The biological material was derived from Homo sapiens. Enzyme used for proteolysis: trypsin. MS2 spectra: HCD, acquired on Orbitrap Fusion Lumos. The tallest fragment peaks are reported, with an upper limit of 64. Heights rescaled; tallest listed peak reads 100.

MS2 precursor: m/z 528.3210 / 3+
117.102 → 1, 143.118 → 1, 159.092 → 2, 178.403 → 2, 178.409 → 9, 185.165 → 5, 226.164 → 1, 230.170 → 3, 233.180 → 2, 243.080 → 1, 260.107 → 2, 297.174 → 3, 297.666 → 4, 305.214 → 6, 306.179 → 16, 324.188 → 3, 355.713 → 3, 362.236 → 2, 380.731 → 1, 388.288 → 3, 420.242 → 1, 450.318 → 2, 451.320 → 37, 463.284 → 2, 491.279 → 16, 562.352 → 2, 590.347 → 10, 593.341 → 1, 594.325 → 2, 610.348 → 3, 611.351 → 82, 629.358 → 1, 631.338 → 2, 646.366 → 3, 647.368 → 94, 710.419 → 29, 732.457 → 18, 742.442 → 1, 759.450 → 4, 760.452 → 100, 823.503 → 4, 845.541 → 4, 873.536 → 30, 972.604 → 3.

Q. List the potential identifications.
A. [TMTpro]-GEVGLLVC[Carbamidomethyl]K[TMTpro]
Estimated confidence: 0.99

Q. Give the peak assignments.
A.
- b5, 760.452
- b4, 647.368
- y2, 611.351
- y1, 451.320
- b6, 873.536
- y3, 710.419
- a5, 732.457
- y2(2+), 306.179
- b2, 491.279
- b3, 590.347
- tag ion, 305.214
- a6, 845.541
- y4, 823.503
- y2-NH3(2+), 297.666
- y3(2+), 355.713
- b7, 972.604
- a3, 562.352
- b1, 362.236
- a2, 463.284
- internal VC[Carbamidomethyl], 260.107
- y2-NH3, 594.325
- b4-H2O, 629.358
- b5-H2O, 742.442
- y1(2+), 226.164
- y2-H2O, 593.341

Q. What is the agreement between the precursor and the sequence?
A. Calc. m/z 528.3209, error +0.1 ppm.

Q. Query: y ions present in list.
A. y1, y2, y3 and y4.

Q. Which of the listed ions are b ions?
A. b1, b2, b3, b4, b5, b6 and b7.

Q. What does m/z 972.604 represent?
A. The peak at m/z 972.604 is assigned to b7, which represents the first 7 residues (GEVGLLV), charge 1+.